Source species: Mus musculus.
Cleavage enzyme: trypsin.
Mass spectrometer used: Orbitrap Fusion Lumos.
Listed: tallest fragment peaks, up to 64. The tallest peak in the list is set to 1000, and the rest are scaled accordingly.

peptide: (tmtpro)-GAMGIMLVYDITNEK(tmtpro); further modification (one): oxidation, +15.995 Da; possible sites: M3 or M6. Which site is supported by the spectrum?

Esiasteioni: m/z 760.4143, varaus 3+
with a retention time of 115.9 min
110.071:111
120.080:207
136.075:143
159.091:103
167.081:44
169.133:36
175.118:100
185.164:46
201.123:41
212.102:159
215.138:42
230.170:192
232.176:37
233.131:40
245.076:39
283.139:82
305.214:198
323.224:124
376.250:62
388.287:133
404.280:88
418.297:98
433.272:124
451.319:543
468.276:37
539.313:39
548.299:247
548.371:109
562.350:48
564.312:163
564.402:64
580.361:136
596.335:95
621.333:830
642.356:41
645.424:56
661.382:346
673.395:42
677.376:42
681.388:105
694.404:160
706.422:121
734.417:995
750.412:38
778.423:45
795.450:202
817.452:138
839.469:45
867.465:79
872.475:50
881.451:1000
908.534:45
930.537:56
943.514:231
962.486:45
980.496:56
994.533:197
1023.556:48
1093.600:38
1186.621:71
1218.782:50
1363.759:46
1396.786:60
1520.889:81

The modified site is M6, giving (tmtpro)-GAMGIM(ox)LVYDITNEK(tmtpro). Localization to M6 is in line with b(3) at 564.312, b(4) at 621.333 and b(5) at 734.417; localization to M3 is not.

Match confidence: confident, 99%
Peak identities:
m/z 881.451: b(6)
m/z 734.417: b(5)
m/z 621.333: b(4)
m/z 451.319: y(1)
m/z 795.450: y(4)
m/z 305.214: whole tag
m/z 994.533: b(7)
m/z 564.312: b(3)
m/z 694.404: y(3)
m/z 136.075: imm Y
m/z 817.452: b(6)-64
m/z 580.361: y(2)
m/z 433.272: b(2)
m/z 706.422: a(5)
m/z 1186.621: y(7)
m/z 930.537: b(7)-64
m/z 1023.556: y(6)
m/z 562.350: y(2)-18
m/z 778.423: y(4)-17
m/z 908.534: y(5)
m/z 215.138: internal-IT
m/z 677.376: y(3)-17
m/z 1093.600: b(8)